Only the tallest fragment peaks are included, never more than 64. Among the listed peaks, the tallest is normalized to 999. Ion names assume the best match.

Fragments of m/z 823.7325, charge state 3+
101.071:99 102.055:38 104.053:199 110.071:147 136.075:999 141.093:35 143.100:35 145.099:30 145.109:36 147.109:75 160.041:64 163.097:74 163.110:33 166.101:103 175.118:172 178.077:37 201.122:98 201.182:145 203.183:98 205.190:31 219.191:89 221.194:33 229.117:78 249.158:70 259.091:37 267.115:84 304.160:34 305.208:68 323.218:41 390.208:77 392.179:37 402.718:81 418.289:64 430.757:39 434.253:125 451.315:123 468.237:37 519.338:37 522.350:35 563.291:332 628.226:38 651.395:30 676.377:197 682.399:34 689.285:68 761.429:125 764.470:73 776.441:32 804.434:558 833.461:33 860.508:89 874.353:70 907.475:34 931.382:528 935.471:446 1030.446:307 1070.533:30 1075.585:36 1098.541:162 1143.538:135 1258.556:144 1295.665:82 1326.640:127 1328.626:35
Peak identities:
101.07: Q immonium
102.06: E immonium
104.05: M immonium
110.07: H immonium
136.08: Y immonium
175.12: y1
201.12: internal-ID-CO
229.12: internal-ID
304.16: y2
305.21: cleaved tag
392.18: internal-YID
434.25: b1
563.29: b2
676.38: b3
689.29: y5
776.44: a4
804.43: b4
874.35: y7
907.48: a5
931.38: y8
935.47: b5
1030.45: y9
1098.54: b6
1143.54: y10
1258.56: y11
1326.64: b8
Match: [+304.2054]-EELQMYIDIVGANC[+45.9877]HVER (very strong)
Monoisotopic mass: 2468.1805 Da
Backbone bonds with an ion: 14 of 17
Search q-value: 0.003
Neutral mass: 2468.176 Da
Peptide ends: one end was not made by the enzyme
Order not fixed by the main ion series: A12-N13, C14-V16

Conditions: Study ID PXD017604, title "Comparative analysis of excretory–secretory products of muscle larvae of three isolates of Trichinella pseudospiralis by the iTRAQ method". Sample from Trichinella pseudospiralis. The sample: material: excretory-secretory products of muscle larvae; time: muscle larva stage; isolates mixed: USA, Australia, Russia (2 channels each). Digestion was done with trypsin. Analysis was carried out on Q Exactive.